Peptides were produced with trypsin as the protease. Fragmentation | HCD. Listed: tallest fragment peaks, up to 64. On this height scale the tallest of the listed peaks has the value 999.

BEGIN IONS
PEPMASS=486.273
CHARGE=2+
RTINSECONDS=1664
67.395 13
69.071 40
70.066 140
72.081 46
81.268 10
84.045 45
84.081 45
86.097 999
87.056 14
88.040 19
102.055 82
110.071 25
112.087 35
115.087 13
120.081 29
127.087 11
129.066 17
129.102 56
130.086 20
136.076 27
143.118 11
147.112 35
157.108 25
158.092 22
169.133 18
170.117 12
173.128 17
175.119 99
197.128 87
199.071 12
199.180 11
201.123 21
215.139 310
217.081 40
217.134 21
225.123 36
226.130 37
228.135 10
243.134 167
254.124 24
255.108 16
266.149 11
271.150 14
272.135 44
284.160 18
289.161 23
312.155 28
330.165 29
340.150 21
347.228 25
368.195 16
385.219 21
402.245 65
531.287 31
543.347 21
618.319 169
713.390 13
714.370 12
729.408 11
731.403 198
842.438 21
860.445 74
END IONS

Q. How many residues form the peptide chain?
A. A total of 9 residues.

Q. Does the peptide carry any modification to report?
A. Nope.

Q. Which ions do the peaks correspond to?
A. 147.112 y1; 347.228 y3; 543.347 y5; 729.408 y7; 243.134 b2; 129.102 y1-H2O; 130.086 y1-NH3; 225.123 b2-H2O; 340.150 b3-H2O; 102.055 a1; 215.139 a2; 330.165 a3; 169.133 PV-CO internal; 173.128 SL-CO internal; 197.128 PV internal; 201.123 SL internal; 266.149 PVS-H2O internal; 284.160 PVS internal; 70.066 P immonium; 72.081 V immonium; 84.045 E-H2O immonium; 84.081 K-NH3 immonium; 86.097 L/I immonium; 88.040 D immonium

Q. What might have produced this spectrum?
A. ELDAPVSLK [high]

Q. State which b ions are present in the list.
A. b2.

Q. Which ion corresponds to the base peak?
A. The peak at m/z 86.097 comes from L/I immonium, that is, the immonium ion of leucine or isoleucine.

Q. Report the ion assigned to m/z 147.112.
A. m/z 147.112 = y1; the last residue (K), charge 1+.